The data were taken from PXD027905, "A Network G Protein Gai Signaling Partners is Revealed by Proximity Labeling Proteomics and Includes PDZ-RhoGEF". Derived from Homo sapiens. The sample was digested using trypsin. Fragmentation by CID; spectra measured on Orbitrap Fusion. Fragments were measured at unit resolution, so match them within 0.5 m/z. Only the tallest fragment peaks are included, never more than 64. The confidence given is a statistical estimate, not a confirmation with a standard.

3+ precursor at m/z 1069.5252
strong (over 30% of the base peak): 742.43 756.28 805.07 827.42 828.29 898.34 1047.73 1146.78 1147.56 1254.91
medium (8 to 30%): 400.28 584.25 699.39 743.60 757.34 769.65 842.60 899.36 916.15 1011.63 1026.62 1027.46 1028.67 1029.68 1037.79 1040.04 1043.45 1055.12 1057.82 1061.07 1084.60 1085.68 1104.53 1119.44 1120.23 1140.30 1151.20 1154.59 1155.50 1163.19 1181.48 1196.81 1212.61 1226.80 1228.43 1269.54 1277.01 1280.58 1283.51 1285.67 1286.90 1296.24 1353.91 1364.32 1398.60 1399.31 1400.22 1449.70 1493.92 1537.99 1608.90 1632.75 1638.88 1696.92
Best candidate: (tmt)-GLAAAEPTAN(deam)GGLALASIEDQGAAAGGYC(cam)GSR, 80%
Measured neutral mass: 3205.554 Da
Peak assignments: 400.28: b2, 699.39: y6, 742.43: b6, 743.60: b6 isotope, 756.28: y7, 757.34: y7 isotope, 805.07: b16^2, 827.42: y8, 828.29: y8 isotope, 898.34: y9, 899.36: y9 isotope, 1011.63: b9, 1026.62: y11, 1027.46: b20^2, 1154.59: y12, 1155.50: y12 isotope, 1254.91: b26^2, 1269.54: y13, 1283.51: b27^2, 1353.91: b13, 1398.60: y14, 1537.99: b15, 1608.90: b16